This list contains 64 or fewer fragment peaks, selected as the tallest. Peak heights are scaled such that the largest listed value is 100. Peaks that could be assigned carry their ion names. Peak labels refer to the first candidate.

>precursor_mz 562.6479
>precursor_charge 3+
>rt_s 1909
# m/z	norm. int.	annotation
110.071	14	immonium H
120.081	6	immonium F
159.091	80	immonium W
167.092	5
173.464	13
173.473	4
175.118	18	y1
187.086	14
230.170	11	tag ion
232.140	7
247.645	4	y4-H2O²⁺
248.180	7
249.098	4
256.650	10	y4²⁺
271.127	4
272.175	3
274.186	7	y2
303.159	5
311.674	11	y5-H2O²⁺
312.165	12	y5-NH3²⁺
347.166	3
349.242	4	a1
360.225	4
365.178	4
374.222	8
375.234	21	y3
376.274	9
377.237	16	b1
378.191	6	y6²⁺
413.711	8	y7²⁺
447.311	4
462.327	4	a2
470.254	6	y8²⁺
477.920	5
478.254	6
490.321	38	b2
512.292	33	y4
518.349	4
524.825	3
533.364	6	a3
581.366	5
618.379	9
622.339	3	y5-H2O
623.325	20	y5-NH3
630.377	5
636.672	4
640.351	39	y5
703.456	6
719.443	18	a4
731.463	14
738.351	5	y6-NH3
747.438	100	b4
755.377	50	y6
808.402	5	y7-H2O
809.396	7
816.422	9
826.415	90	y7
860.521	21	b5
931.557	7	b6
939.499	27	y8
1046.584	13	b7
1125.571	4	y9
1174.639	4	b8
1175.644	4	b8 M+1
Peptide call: [+229.1629]-FLAWLAN[+0.9840]QHTVR
Posterior probability: 99%
Other possibilities: -
PTMs: a TMT 6/10/11-plex tag on the N-terminus and deamidation on N7
Chemical formula: C76[13C]4H121N20[15N]O19
Calculated mass: 1684.9252 Da
Mass error: -2.0 ppm
Share of listed intensity explained: 81%
Cleavages seen: 11 of 11
From protein: asparagine--tRNA ligase (CTHT_0069950, G0SHG6)
Organism: Chaetomium thermophilum
Observed mass: 1684.922 Da

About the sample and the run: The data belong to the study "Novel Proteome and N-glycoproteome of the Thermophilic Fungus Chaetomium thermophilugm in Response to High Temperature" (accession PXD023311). Sample origin: Thermochaetoides thermophila. Sample details: strain: CGMCC 3.17990; material: mycelium; medium: CCM medium; time: 3 days growth; temperature: 30, 50 and 55 °C mixed in one TMT set; fraction: 14. Proteolysis: trypsin. Instrument: Q Exactive Plus (fragmentation by HCD).